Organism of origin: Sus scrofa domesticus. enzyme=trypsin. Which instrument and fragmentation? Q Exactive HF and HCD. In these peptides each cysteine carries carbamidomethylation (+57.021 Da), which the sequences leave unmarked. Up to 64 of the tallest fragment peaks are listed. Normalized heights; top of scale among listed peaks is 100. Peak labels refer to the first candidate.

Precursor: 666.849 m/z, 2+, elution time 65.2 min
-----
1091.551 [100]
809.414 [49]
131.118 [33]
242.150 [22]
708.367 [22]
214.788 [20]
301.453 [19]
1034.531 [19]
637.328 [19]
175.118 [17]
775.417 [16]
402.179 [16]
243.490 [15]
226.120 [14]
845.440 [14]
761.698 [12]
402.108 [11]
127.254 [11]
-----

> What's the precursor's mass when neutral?
In daltons, 1331.683, from (m/z − 1.00728) × 2.

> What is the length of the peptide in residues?
12 residues long.

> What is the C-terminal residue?
Residue: arginine (R).

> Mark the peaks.
175.118: y(1)
637.328: y(5)
708.367: y(6)
809.414: y(7)
1034.531: y(9)
1091.551: y(10)
242.150: b(2)
226.120: internal PQ

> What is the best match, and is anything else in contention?
LQGPQTAAEVYR, probability 0.99

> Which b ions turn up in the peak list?
b2.

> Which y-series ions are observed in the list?
y1, y5, y6, y7, y9 and y10.